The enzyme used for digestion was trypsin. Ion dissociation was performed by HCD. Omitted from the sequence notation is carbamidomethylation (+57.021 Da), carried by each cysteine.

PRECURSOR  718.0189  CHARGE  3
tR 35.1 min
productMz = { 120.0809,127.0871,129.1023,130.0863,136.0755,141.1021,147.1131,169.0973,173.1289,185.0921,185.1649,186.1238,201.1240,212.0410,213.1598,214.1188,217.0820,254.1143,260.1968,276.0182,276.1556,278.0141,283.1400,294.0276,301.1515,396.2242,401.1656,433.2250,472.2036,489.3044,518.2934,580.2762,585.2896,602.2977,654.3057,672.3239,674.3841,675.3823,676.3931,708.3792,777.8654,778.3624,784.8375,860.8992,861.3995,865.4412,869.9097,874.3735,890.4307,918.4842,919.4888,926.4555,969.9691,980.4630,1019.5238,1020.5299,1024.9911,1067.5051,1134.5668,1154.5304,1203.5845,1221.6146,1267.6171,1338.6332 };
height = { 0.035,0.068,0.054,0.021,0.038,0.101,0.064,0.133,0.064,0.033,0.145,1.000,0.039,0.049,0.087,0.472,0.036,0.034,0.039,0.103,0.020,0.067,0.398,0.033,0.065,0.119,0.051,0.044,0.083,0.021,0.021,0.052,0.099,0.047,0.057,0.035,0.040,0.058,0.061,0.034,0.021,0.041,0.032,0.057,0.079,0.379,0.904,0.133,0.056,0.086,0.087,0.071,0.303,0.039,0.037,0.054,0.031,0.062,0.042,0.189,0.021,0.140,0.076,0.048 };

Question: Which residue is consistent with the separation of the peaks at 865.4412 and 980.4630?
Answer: Here the gap is 115.0218, a match for aspartate (D) with its residue mass of 115.0269.

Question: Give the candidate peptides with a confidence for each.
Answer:
* NVSIPSSEALSSDPSYNKEK [confident]

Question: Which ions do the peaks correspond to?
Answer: 186.1238 a2, 869.9097 y16 2+, 214.1188 b2, 283.1400 b3-H2O, 865.4412 y7, 969.9691 y18 2+, 1154.5304 y10, 396.2242 b4-H2O, 585.2896 internal-PSSEAL, 472.2036 internal-PSSEA, 861.3995 y16-NH3 2+, 1267.6171 y11, 926.4555 y17 2+, 301.1515 b3, 147.1131 y1, 173.1289 internal-SI-CO, 1067.5051 y9, 860.8992 y16-H2O 2+, 129.1023 y1-H2O, 401.1656 internal-PSSE, 433.2250 y7 2+, 980.4630 y8, 201.1240 internal-SI, 136.0755 imm. Y, 217.0820 internal-SE, 185.0921 internal-PS, 130.0863 y1-NH3, 518.2934 y4, 777.8654 y14 2+, 276.1556 y2

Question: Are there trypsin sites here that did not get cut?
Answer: Yes: after K18 (1 in all).

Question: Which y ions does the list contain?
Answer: y1, y2, y4, y7, y8, y9, y10, y11, y14, y16, y17 and y18.

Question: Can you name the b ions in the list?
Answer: b2 and b3.

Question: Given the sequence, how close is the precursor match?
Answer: The mass error is +0.8 ppm, as the calculated m/z is 718.0183.